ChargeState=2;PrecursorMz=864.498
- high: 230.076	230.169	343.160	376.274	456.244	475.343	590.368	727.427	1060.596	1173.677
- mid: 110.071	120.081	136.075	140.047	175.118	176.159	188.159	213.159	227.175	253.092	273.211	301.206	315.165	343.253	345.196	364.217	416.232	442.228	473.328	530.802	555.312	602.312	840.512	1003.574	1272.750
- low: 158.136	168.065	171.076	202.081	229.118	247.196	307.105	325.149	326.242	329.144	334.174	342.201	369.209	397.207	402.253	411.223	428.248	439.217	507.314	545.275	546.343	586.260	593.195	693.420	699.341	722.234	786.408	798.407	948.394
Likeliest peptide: NDLLVLGYLHDVK(tmt)
Reliability: 0.99
Mods: a TMT 6/10/11-plex tag on K13; Elemental formula: C77[13C]4H131N18[15N]O22; Bonds covered: 11 of 12; Protein: Prolyl endopeptidase (NEMVEDRAFT_v1g248537, A7T1N8); Protein positions: 317-329; Taxon: Nematostella vectensis; Order not fixed by the main ion series: N1-D2
Labelled peaks: imm H = 110.071; imm Y = 136.075; a2 = 202.081; int LV = 213.159; int LL = 227.175; int DL = 229.118; b2 = 230.076; tag ion = 230.169; int HD = 253.092; a3 = 315.165; b3-H2O = 325.149; int LLV = 326.242; int LGY = 334.174; int DLL = 342.201; b3 = 343.160; y1 = 376.274; a4 = 428.248; b4-NH3 = 439.217; b4 = 456.244; y2 = 475.343; y7++ = 530.802; b5 = 555.312; y3 = 590.368; y10++ = 693.420; y4 = 727.427; y5 = 840.512; y6 = 1003.574; y7 = 1060.596; y8 = 1173.677; y9 = 1272.750

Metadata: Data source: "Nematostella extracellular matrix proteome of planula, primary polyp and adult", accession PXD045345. Sample origin: Nematostella vectensis. Sample details: material: decellularized mesoglea (extracellular matrix). The enzyme used for digestion was trypsin. Spectra from Q Exactive.